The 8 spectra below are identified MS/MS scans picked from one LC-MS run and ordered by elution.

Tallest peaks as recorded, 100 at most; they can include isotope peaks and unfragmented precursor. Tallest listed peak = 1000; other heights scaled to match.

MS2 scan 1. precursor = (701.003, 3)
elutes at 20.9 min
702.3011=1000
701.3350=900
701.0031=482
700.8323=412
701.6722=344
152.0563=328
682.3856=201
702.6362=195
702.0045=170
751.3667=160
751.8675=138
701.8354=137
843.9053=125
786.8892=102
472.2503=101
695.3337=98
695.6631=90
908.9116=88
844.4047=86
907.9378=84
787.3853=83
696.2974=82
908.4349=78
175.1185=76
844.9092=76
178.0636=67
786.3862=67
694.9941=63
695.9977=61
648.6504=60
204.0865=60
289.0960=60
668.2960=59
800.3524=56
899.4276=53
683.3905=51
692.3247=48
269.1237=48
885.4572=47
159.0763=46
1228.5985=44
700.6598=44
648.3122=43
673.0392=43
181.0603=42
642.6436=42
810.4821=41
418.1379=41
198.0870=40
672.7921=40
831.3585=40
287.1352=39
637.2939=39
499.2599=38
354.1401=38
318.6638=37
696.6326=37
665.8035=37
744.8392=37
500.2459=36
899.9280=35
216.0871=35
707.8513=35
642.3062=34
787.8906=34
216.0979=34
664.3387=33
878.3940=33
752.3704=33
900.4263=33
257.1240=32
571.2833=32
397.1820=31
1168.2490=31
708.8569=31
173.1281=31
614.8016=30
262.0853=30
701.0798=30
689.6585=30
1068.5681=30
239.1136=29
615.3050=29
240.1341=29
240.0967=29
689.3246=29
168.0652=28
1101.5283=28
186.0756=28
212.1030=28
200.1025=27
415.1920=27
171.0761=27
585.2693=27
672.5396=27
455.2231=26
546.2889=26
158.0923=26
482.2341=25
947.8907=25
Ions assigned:
* 175.1185 = y1
* 472.2503 = y4
* 682.3856 = y6
* 810.4821 = y7
* 1068.5681 = y9
* 1228.5985 = y10
* 614.8016 = y10^2
* 664.3387 = y11^2
* 707.8513 = y12^2
* 751.3667 = y13^2
* 786.8892 = y14^2
* 843.9053 = y15^2
* 907.9378 = y16^2
* 648.3122 = y17^3
* 159.0763 = b2
* 287.1352 = b3
* 415.1920 = b4
* 899.4276 = b17^2
* 158.0923 = y1-NH3
* 455.2231 = y4-NH3
* 269.1237 = b3-H2O
* 397.1820 = b4-H2O
* 694.9941 = parent-H2O^3
* 695.3337 = parent-NH3^3
* 701.0031 = parent^3
* 615.3050 = y10^2 13C
* 648.6504 = y17^3 13C
* 683.3905 = y6 13C
* 695.6631 = parent-NH3^3 13C
* 695.9977 = parent-NH3^3 13C2
* 701.3350 = parent^3 13C
* 701.6722 = parent^3 13C2
* 702.0045 = parent^3 13C3
* 751.8675 = y13^2 13C
* 752.3704 = y13^2 13C2
* 787.3853 = y14^2 13C
* 787.8906 = y14^2 13C2
* 844.4047 = y15^2 13C
* 844.9092 = y15^2 13C2
* 899.9280 = b17^2 13C
* 900.4263 = b17^2 13C2
* 908.4349 = y16^2 13C
Likeliest peptide: ASQQNASSVC[+57.0215]EEKPIPAER, very strong
PTMs: carbamidomethylation on C10
Formula: C85H141N27O33S
Monoisotopic mass: 2099.9906 Da
Peptide ends: one end was not made by the enzyme

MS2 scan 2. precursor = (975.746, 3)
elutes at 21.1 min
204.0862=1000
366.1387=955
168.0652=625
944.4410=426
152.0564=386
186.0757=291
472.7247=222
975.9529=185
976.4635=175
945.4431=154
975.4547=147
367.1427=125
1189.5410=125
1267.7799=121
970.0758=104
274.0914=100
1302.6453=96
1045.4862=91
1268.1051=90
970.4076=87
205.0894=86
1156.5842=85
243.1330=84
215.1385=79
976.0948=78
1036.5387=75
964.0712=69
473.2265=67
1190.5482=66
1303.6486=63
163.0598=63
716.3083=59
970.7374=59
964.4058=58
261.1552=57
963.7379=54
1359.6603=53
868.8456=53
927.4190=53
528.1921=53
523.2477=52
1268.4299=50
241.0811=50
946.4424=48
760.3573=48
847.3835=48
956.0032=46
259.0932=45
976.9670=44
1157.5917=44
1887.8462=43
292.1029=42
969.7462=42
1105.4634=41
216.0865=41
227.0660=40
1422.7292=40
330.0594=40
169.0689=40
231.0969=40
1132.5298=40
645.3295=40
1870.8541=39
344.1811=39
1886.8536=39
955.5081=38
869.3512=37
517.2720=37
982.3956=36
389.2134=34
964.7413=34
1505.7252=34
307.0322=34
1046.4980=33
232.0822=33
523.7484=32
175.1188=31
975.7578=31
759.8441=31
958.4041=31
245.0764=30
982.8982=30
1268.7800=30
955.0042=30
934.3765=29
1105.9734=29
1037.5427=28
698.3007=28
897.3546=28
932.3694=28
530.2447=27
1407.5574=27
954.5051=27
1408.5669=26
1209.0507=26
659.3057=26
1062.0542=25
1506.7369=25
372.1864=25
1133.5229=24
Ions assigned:
* 261.1552 = y2
* 389.2134 = y3
* 517.2720 = y4
* 645.3295 = y5
* 760.3573 = y6
* 847.3835 = y7
* 944.4410 = y8
* 472.7247 = y8^2
* 1045.4862 = y9
* 523.2477 = y9^2
* 1132.5298 = y10
* 1189.5410 = y11
* 659.3057 = y12^2
* 759.8441 = y14^2
* 1105.4634 = y20^2
* 243.1330 = b2
* 344.1811 = b3
* 530.2447 = b5
* 716.3083 = b7
* 934.3765 = b9
* 1407.5574 = b13
* 372.1864 = y3-NH3
* 927.4190 = y8-NH3
* 698.3007 = b7-H2O
* 215.1385 = a2
* 969.7462 = parent-H2O^3
* 970.0758 = parent-NH3^3
* 473.2265 = y8^2 13C
* 523.7484 = y9^2 13C
* 945.4431 = y8 13C
* 946.4424 = y8 13C2
* 970.4076 = parent-NH3^3 13C
* 970.7374 = parent-NH3^3 13C2
* 1046.4980 = y9 13C
* 1105.9734 = y20^2 13C
* 1190.5482 = y11 13C
* 1408.5669 = b13 13C
Likeliest peptide: LETADGESMNTEESNQGSTPSDQQQNK, very strong
PTMs: none
Formula: C113H181N35O54S
Monoisotopic mass: 2924.2214 Da
Peptide ends: one end was not made by the enzyme

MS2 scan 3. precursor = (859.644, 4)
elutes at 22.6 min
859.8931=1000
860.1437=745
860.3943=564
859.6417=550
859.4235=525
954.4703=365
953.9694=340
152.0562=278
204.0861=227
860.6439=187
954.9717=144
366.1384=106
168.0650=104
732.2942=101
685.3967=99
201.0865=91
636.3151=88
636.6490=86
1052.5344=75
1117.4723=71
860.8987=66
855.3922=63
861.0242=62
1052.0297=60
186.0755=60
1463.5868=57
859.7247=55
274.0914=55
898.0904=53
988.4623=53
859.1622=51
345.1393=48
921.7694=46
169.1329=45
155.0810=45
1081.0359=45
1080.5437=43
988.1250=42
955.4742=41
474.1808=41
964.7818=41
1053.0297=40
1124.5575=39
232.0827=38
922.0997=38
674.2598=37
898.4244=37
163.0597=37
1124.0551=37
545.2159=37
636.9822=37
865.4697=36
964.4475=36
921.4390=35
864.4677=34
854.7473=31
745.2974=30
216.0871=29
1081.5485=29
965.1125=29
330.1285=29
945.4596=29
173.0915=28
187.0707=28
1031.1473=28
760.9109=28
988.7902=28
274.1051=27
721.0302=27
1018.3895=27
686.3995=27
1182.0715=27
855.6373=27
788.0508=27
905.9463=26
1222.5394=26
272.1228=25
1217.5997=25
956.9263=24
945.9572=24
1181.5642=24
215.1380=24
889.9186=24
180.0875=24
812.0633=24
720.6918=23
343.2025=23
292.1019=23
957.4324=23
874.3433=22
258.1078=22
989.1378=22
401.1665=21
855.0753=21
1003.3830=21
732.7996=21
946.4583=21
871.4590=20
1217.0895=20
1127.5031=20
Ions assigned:
* 685.3967 = y6
* 343.2025 = y6^2
* 871.4590 = y8
* 953.9694 = y19^2
* 636.3151 = y19^3
* 1052.0297 = y21^2
* 1080.5437 = y22^2
* 720.6918 = y22^3
* 1124.0551 = y23^2
* 1181.5642 = y24^2
* 788.0508 = y24^3
* 1217.0895 = y25^2
* 854.7473 = y26^3
* 921.4390 = y28^3
* 964.4475 = y29^3
* 988.1250 = y30^3
* 1031.1473 = y31^3
* 274.1051 = b3
* 345.1393 = b4
* 474.1808 = b5
* 545.2159 = b6
* 674.2598 = b7
* 745.2974 = b8
* 874.3433 = b9
* 1003.3830 = b10
* 945.4596 = y19-NH3^2
* 1117.4723 = b24-NH3^2
* 855.3922 = parent-NH3^4
* 859.6417 = parent^4
* 155.0810 = internal GP
* 173.0915 = internal EA-CO
* 187.0707 = internal GE
* 201.0865 = internal EA
* 258.1078 = internal GEA
* 272.1228 = internal AEA
* 330.1285 = internal EAE
* 401.1665 = internal EAEA
* 636.6490 = y19^3 13C
* 636.9822 = y19^3 13C2
* 686.3995 = y6 13C
* 721.0302 = y22^3 13C
* 855.0753 = y26^3 13C
* 855.6373 = parent-NH3^4 13C
* 859.8931 = parent^4 13C
* 860.1437 = parent^4 13C2
* 860.3943 = parent^4 13C3
* 921.7694 = y28^3 13C
* 922.0997 = y28^3 13C2
* 945.9572 = y19-NH3^2 13C
* 946.4583 = y19-NH3^2 13C2
* 954.4703 = y19^2 13C
* 954.9717 = y19^2 13C2
* 955.4742 = y19^2 13C3
* 964.7818 = y29^3 13C
* 965.1125 = y29^3 13C2
* 988.4623 = y30^3 13C
* 988.7902 = y30^3 13C2
* 1052.5344 = y21^2 13C
* 1053.0297 = y21^2 13C2
* 1081.0359 = y22^2 13C
* 1124.5575 = y23^2 13C
* 1182.0715 = y24^2 13C
* 1217.5997 = y25^2 13C
Likeliest peptide: SGEAEAEAEEADSGPVPGGERPAGEGQGEPTSRPK, strong
PTMs: none
Formula: C139H219N43O59
Monoisotopic mass: 3434.5458 Da
Peptide ends: one end was not made by the enzyme

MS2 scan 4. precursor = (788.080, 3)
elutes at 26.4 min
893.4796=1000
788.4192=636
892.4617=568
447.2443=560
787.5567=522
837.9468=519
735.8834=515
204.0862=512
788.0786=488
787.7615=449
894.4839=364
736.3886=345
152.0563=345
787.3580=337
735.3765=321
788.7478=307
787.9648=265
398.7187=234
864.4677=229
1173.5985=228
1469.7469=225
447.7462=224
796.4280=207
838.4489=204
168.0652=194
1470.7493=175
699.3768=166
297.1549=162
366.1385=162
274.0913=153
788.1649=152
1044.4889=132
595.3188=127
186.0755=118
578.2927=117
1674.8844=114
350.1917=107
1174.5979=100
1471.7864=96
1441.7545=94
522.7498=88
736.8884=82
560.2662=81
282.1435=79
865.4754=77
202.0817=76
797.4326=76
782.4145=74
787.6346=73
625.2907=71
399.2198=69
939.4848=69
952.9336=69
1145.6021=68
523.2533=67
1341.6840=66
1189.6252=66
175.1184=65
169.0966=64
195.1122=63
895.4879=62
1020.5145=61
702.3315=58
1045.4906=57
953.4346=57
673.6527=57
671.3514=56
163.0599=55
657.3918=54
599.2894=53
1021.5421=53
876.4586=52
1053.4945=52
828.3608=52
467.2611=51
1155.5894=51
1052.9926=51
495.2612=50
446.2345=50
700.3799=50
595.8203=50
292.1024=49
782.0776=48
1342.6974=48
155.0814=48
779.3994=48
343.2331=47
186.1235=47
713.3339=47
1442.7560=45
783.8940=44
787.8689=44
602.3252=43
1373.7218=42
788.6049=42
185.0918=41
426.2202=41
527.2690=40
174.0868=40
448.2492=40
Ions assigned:
* 175.1184 = y1
* 446.2345 = y4
* 602.3252 = y6
* 699.3768 = y7
* 350.1917 = y7^2
* 796.4280 = y8
* 398.7187 = y8^2
* 893.4796 = y9
* 447.2443 = y9^2
* 1021.5421 = y10
* 1189.6252 = y12
* 595.3188 = y12^2
* 1373.7218 = y14
* 735.8834 = y15^2
* 202.0817 = b2
* 599.2894 = b6
* 892.4617 = b9
* 495.2612 = b10^2
* 1173.5985 = b12
* 1341.6840 = b14
* 671.3514 = b14^2
* 1469.7469 = b15
* 735.3765 = b15^2
* 779.3994 = y8-NH3
* 876.4586 = y9-NH3
* 1155.5894 = b12-H2O
* 578.2927 = b12-H2O^2
* 174.0868 = a2
* 864.4677 = a9
* 1145.6021 = a12
* 1441.7545 = a15
* 782.0776 = parent-H2O^3
* 788.0786 = parent^3
* 155.0814 = internal GP
* 169.0966 = internal PA
* 185.0918 = internal PS
* 195.1122 = internal PP
* 282.1435 = internal PPS
* 297.1549 = internal PAQ
* 399.2198 = y8^2 13C
* 447.7462 = y9^2 13C
* 448.2492 = y9^2 13C2
* 595.8203 = y12^2 13C
* 700.3799 = y7 13C
* 736.3886 = y15^2 13C
* 736.8884 = y15^2 13C2
* 782.4145 = parent-H2O^3 13C
* 788.4192 = parent^3 13C
* 788.7478 = parent^3 13C2
* 797.4326 = y8 13C
* 865.4754 = a9 13C
* 894.4839 = y9 13C
* 895.4879 = y9 13C2
* 1174.5979 = b12 13C
* 1342.6974 = b14 13C
* 1442.7560 = a15 13C
* 1470.7493 = b15 13C
Likeliest peptide: NSSGPRPPVPPSPAQPPPGVSPSR, very strong
PTMs: none
Formula: C103H164N32O32
Monoisotopic mass: 2361.2189 Da
Peptide ends: one end was not made by the enzyme

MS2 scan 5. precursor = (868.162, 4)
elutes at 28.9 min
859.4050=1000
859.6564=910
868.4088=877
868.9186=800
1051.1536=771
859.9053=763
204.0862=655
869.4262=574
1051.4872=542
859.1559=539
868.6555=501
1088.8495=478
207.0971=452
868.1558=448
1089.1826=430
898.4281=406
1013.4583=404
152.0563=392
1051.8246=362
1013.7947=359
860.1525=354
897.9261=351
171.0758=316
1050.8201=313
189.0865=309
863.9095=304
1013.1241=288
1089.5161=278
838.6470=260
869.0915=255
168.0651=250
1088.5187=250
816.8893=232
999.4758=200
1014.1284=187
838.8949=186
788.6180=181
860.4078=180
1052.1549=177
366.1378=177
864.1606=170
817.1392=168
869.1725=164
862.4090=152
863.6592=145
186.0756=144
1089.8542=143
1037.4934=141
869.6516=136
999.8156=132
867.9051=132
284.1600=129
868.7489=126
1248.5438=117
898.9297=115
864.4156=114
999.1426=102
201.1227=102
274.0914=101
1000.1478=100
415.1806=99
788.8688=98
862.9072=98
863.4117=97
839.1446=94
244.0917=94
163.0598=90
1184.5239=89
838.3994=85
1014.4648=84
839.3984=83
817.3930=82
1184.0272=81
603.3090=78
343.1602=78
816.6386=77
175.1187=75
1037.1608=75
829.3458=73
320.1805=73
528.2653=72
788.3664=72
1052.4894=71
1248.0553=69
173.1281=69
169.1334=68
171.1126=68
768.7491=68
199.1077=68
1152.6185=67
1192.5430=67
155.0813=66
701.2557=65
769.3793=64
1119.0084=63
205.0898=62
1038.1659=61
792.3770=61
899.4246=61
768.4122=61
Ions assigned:
* 207.0971 = y2
* 320.1805 = y3
* 838.3994 = y15^2
* 603.3090 = b6
* 769.3793 = b14^2
* 862.4090 = b16^2
* 897.9261 = b17^2
* 1184.0272 = b22^2
* 1248.0553 = b23^2
* 1013.1241 = b28^3
* 1050.8201 = b29^3
* 1088.5187 = b30^3
* 189.0865 = y2-H2O
* 199.1077 = b2-NH3
* 863.6592 = parent-H2O^4
* 863.9095 = parent-NH3^4
* 868.1558 = parent^4
* 415.1806 = internal PTSE
* 528.2653 = internal PTSEI
* 701.2557 = internal PGC[+57.0215]EEQ
* 862.9072 = b16^2 13C
* 863.4117 = b16^2 13C2
* 864.1606 = parent-NH3^4 13C
* 864.4156 = parent-NH3^4 13C2
* 868.4088 = parent^4 13C
* 868.6555 = parent^4 13C2
* 898.4281 = b17^2 13C
* 898.9297 = b17^2 13C2
* 899.4246 = b17^2 13C3
* 1013.4583 = b28^3 13C
* 1013.7947 = b28^3 13C2
* 1014.1284 = b28^3 13C3
* 1051.1536 = b29^3 13C
* 1051.4872 = b29^3 13C2
* 1051.8246 = b29^3 13C3
* 1088.8495 = b30^3 13C
* 1089.1826 = b30^3 13C2
* 1089.5161 = b30^3 13C3
* 1184.5239 = b22^2 13C
Likeliest peptide: KSSSVNPVLEETHEGEAPGC[+57.0215]EEQKPTSEILST, strong
PTMs: carbamidomethylation on C20
Formula: C144H233N39O58S
Monoisotopic mass: 3468.6202 Da
Peptide ends: one end was not made by the enzyme

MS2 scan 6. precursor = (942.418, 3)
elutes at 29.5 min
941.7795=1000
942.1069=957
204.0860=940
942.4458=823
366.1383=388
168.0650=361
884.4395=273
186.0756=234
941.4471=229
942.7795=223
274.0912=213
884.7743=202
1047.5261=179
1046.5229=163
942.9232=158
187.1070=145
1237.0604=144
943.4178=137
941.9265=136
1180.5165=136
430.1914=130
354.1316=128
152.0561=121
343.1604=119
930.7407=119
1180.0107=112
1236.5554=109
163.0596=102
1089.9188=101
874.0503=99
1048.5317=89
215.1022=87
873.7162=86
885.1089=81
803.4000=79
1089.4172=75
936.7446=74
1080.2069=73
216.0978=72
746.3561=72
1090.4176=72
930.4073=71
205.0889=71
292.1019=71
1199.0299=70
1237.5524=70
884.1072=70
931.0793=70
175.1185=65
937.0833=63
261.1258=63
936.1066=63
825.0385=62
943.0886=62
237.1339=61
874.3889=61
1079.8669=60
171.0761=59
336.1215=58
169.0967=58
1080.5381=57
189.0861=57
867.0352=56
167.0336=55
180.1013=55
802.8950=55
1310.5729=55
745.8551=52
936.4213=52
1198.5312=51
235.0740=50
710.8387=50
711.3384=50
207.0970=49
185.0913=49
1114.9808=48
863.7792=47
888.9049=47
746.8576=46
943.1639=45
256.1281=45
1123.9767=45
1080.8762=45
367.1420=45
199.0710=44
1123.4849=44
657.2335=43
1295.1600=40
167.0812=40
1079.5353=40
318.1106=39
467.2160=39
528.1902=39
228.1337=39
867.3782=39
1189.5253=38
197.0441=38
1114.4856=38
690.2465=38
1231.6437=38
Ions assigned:
* 207.0970 = y2
* 354.1316 = y3
* 467.2160 = y4
* 1114.4856 = y20^2
* 1198.5312 = y22^2
* 215.1022 = b2
* 343.1604 = b3
* 430.1914 = b4
* 1123.4849 = b21^2
* 1180.0107 = b22^2
* 1236.5554 = b23^2
* 189.0861 = y2-H2O
* 336.1215 = y3-H2O
* 1189.5253 = y22-H2O^2
* 187.1070 = a2
* 936.4213 = parent-H2O^3
* 256.1281 = internal SPA
* 1114.9808 = y20^2 13C
* 1123.9767 = b21^2 13C
* 1180.5165 = b22^2 13C
* 1199.0299 = y22^2 13C
* 1237.0604 = b23^2 13C
* 1237.5524 = b23^2 13C2
Likeliest peptide: DVQSPAPSENPDVSHPEEESNIIM[+15.9949]ST, strong
PTMs: oxidation on M24
Formula: C116H181N31O49S
Monoisotopic mass: 2824.2345 Da
Peptide ends: one end was not made by the enzyme

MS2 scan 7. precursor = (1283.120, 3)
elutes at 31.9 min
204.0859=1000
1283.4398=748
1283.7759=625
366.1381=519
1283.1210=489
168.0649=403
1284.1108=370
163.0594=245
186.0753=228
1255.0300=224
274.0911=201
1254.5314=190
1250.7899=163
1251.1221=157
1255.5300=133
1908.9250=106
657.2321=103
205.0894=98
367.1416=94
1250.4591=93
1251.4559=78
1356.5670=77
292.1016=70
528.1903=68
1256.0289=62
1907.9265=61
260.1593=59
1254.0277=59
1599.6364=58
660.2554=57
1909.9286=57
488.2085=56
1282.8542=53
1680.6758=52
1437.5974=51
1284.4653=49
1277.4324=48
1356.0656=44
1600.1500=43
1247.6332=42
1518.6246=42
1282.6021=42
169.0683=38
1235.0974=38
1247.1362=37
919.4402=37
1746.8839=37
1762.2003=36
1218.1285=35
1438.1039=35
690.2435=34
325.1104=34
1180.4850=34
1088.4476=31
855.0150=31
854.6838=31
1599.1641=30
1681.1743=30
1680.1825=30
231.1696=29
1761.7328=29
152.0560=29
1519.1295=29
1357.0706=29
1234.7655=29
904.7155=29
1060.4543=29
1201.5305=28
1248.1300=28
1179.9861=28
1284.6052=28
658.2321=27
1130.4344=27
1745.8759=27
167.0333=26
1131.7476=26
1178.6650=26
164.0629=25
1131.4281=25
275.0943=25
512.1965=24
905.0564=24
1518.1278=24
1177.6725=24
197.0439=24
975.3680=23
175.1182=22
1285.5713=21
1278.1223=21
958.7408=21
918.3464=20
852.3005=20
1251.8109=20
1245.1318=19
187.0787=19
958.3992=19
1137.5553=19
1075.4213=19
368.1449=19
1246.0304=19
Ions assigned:
* 260.1593 = y2
* 488.2085 = b4
* 660.2554 = b6
* 918.3464 = b8
* 975.3680 = b9
* 1088.4476 = b10
* 1201.5305 = b11
* 1060.4543 = a10
* 1250.4591 = parent-H3PO4^3
* 1277.4324 = parent-NH3^3
* 1283.1210 = parent^3
* 1250.7899 = parent-H3PO4^3 13C
* 1251.1221 = parent-H3PO4^3 13C2
* 1251.4559 = parent-H3PO4^3 13C3
Likeliest peptide: TRDDGDEEGLLT[+79.9663]HS[+79.9663]EEELEHS[+79.9663]QDT[+79.9663]DADDGALQ, strong
PTMs: phosphorylation on T12, phosphorylation on S14, phosphorylation on S21 and phosphorylation on T24
Formula: C140H219N41O78P4
Monoisotopic mass: 3846.3381 Da

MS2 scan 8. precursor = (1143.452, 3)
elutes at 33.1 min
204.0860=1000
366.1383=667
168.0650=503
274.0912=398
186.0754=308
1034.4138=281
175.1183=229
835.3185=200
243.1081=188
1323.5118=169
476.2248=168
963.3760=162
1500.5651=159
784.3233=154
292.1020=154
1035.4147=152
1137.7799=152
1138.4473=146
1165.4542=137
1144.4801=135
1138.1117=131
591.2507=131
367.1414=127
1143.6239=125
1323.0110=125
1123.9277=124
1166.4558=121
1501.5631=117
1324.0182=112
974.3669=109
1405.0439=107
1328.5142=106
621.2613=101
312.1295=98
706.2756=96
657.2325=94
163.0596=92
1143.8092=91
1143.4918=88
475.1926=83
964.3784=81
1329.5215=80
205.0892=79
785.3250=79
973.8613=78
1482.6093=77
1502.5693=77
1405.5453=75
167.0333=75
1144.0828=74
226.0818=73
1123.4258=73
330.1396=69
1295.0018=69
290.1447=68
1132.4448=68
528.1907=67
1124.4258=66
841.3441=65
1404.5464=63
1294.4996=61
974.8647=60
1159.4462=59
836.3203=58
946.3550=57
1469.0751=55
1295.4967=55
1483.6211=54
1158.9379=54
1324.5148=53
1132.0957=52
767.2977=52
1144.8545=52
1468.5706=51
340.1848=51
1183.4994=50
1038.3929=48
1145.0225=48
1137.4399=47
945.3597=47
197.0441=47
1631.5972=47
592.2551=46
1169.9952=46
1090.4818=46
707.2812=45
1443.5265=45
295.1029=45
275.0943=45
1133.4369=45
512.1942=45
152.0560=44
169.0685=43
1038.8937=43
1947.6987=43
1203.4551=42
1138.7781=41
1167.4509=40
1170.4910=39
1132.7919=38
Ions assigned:
* 175.1183 = y1
* 290.1447 = y2
* 476.2248 = y3
* 591.2507 = y4
* 706.2756 = y5
* 835.3185 = y6
* 963.3760 = y7
* 1034.4138 = y8
* 1165.4542 = y9
* 1328.5142 = y10
* 1500.5651 = y12
* 1631.5972 = y13
* 945.3597 = y17^2
* 973.8613 = y18^2
* 1123.4258 = y22^2
* 1158.9379 = y23^2
* 1294.4996 = y26^2
* 1323.0110 = y27^2
* 1404.5464 = y28^2
* 1468.5706 = y29^2
* 243.1081 = b2
* 330.1396 = b3
* 621.2613 = b5
* 784.3233 = b6
* 841.3441 = b7
* 1183.4994 = b11
* 1482.6093 = b15
* 946.3550 = y7-NH3
* 226.0818 = b2-NH3
* 312.1295 = b3-H2O
* 475.1926 = b4-H2O
* 767.2977 = b6-NH3
* 1137.4399 = parent-H2O^3
* 1137.7799 = parent-NH3^3
* 592.2551 = y4 13C
* 707.2812 = y5 13C
* 785.3250 = b6 13C
* 836.3203 = y6 13C
* 964.3784 = y7 13C
* 974.3669 = y18^2 13C
* 974.8647 = y18^2 13C2
* 1035.4147 = y8 13C
* 1123.9277 = y22^2 13C
* 1124.4258 = y22^2 13C2
* 1138.1117 = parent-NH3^3 13C
* 1138.4473 = parent-NH3^3 13C2
* 1138.7781 = parent-NH3^3 13C3
* 1159.4462 = y23^2 13C
* 1166.4558 = y9 13C
* 1167.4509 = y9 13C2
* 1295.0018 = y26^2 13C
* 1295.4967 = y26^2 13C2
* 1323.5118 = y27^2 13C
* 1324.0182 = y27^2 13C2
* 1324.5148 = y27^2 13C3
* 1329.5215 = y10 13C
* 1405.0439 = y28^2 13C
* 1405.5453 = y28^2 13C2
* 1469.0751 = y29^2 13C
* 1483.6211 = b15 13C
* 1501.5631 = y12 13C
* 1502.5693 = y12 13C2
Likeliest peptide: NQSYQYGPSSAGNGAGGGGSMGDYMAQEDDWDR, very strong
PTMs: none
Formula: C140H198N42O56S2
Monoisotopic mass: 3427.3378 Da
Peptide ends: one end was not made by the enzyme

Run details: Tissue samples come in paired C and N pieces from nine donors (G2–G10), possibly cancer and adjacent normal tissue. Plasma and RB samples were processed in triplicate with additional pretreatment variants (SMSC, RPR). Proteins were cut into peptides with trypsin. The fragments were produced by HCD.